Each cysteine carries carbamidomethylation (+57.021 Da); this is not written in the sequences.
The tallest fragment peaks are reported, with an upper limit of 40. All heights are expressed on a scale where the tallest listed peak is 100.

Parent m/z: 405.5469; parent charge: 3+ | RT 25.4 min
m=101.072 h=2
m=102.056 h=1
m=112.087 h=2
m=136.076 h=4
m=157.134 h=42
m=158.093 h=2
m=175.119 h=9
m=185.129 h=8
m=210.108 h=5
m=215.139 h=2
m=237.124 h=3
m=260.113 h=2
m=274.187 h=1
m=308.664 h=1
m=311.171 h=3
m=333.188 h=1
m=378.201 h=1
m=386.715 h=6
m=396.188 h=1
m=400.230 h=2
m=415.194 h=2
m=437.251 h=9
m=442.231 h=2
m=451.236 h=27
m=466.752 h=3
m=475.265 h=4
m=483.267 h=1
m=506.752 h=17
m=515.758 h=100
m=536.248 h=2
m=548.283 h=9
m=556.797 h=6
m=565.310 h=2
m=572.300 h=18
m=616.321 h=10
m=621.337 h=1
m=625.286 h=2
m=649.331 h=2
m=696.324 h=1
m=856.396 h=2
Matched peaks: 175.119 y1, 333.188 y3, 616.321 y5, 308.664 y5²⁺, 386.715 y6²⁺, 451.236 y7²⁺, 515.758 y8²⁺, 572.300 y9²⁺, 185.129 b2, 158.093 y1-NH3, 378.201 y6-NH3²⁺, 442.231 y7-H2O²⁺, 506.752 y8-H2O²⁺, 157.134 a2, 415.194 int. EER, 102.056 imm E, 112.087 imm R-NH3
Plausible peptides:
1) ALEERPWASR | 0.99
Molecular formula: C53H83N17O16
Error: -1.2 ppm
Share of listed intensity explained: 78%
Observed mass: 1213.619 Da

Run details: Species: Homo sapiens. The sample: strain: U2OS; material: cells; method: Q Exactive HF; fraction: F3. The protease used was trypsin. Fragment ions were generated by HCD.